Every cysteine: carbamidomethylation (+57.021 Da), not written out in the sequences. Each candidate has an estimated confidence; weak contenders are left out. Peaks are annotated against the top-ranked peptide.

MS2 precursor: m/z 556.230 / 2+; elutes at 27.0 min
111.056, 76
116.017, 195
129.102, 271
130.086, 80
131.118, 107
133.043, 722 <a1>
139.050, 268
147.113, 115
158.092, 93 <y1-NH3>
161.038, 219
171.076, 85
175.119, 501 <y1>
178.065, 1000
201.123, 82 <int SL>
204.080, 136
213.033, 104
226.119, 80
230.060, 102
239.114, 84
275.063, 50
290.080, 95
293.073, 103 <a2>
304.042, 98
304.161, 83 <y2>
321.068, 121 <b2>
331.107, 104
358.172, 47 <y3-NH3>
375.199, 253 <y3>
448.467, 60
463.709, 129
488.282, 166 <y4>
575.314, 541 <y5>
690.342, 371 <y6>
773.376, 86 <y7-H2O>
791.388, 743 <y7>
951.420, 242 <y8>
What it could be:
1) CCTDSLAER (very strong)
Elemental formula: C41H70N14O18S2; Calculated mass: 1110.4434 Da; Matched intensity: 55%; Bonds covered: 8 of 8; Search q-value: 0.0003; Protein's organism: Equus caballus; Observed mass: 1110.445 Da; Residues whose order the peaks leave open: none

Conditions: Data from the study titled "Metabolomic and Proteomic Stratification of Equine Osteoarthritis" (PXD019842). The sample is from Equus caballus. Conditions of this sample: material: synovial fluid; extract: ProteoMiner depleted. Proteins were digested with trypsin. The measurements were made on Q Exactive.